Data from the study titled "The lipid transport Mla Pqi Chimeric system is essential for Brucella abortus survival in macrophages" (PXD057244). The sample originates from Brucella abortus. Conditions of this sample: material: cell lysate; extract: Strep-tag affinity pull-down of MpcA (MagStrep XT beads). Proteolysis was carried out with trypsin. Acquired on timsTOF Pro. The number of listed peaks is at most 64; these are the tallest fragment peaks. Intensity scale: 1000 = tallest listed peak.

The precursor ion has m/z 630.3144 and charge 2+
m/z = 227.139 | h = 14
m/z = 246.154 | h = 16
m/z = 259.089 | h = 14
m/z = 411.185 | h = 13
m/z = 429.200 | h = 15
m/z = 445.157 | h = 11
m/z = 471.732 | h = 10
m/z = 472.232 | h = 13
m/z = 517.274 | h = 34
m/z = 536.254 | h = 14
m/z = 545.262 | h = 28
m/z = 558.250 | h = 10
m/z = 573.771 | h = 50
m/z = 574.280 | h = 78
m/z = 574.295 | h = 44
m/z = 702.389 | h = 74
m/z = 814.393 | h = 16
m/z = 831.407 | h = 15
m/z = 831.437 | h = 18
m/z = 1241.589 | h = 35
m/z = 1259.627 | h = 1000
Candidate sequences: {"LGEEEKGAAEAR": 0.99}
Mass error: -0.9 ppm
Bond coverage: 8 of 11
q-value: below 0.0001
Protein match: Myosin-14 (BruAb1_1582, Q57BS7)
Observed mass: 1258.614 Da
What each peak is: y2 (246.154), y5 (517.274), y6 (574.295), y7 (702.389), y8 (831.437), y10++ (545.262), y11++ (573.771), b4 (429.200), b5 (558.250), b8 (814.393), y9-H2O++ (471.732), y9-NH3++ (472.232), y10-H2O++ (536.254), b4-H2O (411.185), parent (1259.627), internal GEEE (445.157)